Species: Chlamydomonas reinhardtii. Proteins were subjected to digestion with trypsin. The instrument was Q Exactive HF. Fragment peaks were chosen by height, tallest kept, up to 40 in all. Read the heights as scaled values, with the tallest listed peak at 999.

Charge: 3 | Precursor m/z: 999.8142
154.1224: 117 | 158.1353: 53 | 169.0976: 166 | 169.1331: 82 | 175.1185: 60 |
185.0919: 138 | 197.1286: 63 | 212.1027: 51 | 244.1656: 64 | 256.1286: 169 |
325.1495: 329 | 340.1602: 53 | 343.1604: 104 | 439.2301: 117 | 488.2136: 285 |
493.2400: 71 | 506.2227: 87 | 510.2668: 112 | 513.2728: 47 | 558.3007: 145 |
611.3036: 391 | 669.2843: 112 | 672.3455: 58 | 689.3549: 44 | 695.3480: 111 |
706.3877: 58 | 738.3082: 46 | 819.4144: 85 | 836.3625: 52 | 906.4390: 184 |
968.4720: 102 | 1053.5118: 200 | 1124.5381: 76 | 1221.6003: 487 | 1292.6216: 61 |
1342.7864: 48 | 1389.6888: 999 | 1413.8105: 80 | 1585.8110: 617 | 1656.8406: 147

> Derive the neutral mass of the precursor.
The expression (m/z − 1.00728) × 3 evaluates to 2996.421 Da.

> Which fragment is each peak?
y1 (175.1185), y6 (558.3007), y7 (672.3455), y8 (819.4144), y9 (906.4390), y10 (1053.5118), y11 (1124.5381), y12 (1221.6003), y12^2 (611.3036), y13 (1292.6216), y14 (1389.6888), y14^2 (695.3480), y16 (1585.8110), y17 (1656.8406), b2 (185.0919), b3 (256.1286), b4 (343.1604), b5 (506.2227), b6 (669.2843), b4-18 (325.1495), b5-18 (488.2136), b7-18 (738.3082), internal PA (169.0976), internal PV-28 (169.1331), internal PV (197.1286), internal NP (212.1027), internal PAGN (340.1602), internal PAGNV (439.2301), internal PAGNVA (510.2668)

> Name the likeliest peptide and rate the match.
(ac)-AAASYYSM(ox)PAGNVAPVPAPAFSFNPGTGAR
P(correct): 99%
Competing matches: -

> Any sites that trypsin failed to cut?
None.

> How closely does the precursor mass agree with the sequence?
Against the calculated m/z of 999.8115, the error is +2.7 ppm.

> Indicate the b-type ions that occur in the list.
b2, b3, b4, b5 and b6.

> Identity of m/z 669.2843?
The peak at m/z 669.2843 is the ion b6, which here means the first 6 residues (AAASYY), charge 1+.